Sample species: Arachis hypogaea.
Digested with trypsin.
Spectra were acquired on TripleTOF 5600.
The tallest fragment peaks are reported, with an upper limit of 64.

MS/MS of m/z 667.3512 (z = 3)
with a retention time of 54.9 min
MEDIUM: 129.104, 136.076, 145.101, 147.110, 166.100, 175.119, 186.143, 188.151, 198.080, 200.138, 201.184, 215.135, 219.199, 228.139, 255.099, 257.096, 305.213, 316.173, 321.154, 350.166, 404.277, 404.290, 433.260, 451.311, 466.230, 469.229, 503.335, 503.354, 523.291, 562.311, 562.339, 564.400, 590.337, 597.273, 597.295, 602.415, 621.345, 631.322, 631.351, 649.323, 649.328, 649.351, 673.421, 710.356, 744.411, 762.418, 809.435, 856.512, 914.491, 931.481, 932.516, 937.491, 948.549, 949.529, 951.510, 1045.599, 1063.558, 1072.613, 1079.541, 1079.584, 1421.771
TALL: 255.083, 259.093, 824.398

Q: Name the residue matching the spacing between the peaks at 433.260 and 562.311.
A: The spacing comes out at 129.051. That corresponds to glutamate (E), residue mass 129.043.

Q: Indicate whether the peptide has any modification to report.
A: Yes, modified as follows: an iTRAQ 8-plex tag on the N-terminus.

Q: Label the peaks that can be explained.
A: 136.076 (Imm-Y), 175.119 (y1), 321.154 (y2-NH3), 433.260 (b1), 466.230 (y4), 562.311 (b2), 597.273 (y5), 621.345 (a3), 631.322 (b3-H2O), 649.351 (b3), 710.356 (y6), 744.411 (b4-H2O), 762.418 (b4), 824.398 (y7), 932.516 (b6-H2O), 937.491 (y8), 1045.599 (b7-H2O), 1421.771 (y13-NH3)

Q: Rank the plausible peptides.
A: [+304.2054]-QESLTSLINLMGAYR
Probability correct: 99%
Alternatives: none

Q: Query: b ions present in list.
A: b1, b2, b3 and b4.